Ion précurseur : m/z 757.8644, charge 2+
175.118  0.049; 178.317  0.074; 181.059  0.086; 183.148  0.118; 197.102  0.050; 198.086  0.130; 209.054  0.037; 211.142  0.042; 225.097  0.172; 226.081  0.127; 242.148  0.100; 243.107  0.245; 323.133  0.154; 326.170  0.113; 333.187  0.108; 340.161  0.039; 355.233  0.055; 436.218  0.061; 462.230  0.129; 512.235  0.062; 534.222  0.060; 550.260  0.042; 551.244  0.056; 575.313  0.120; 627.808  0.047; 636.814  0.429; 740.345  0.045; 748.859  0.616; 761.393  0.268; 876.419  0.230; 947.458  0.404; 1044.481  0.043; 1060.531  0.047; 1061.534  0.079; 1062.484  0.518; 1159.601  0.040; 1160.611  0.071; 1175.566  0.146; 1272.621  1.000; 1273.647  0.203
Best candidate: QNPLDADWLESAR, probability 99%
Theoretical neutral mass: 1513.7161 Da; Intensity explained: 83%; Residues whose order the peaks leave open: Q1-N2, S11-A12
Ions assigned:
175.118: y1
183.148: internal PL-CO
211.142: internal PL
225.097: b2-H2O
226.081: b2-NH3
243.107: b2
323.133: b3-NH3
326.170: internal PLD
333.187: y3
340.161: b3
436.218: b4-NH3
462.230: y4
512.235: internal PLDAD
550.260: b5-H2O
551.244: b5-NH3
575.313: y5
627.808: y11-H2O++
636.814: y11++
748.859: precursor-H2O++
761.393: y6
876.419: y7
947.458: y8
1044.481: y9-H2O
1062.484: y9
1175.566: y10
1272.621: y11

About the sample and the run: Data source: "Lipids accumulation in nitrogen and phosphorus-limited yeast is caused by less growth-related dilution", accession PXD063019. Organisms in this study: Yarrowia lipolytica and Rhodotorula toruloides. Sample details: strain: IFO0880; material: cells; method: label-free data-dependent acquisition, Orbitrap Fusion Lumos. Enzymatic digestion was performed using trypsin. Frag. method: HCD.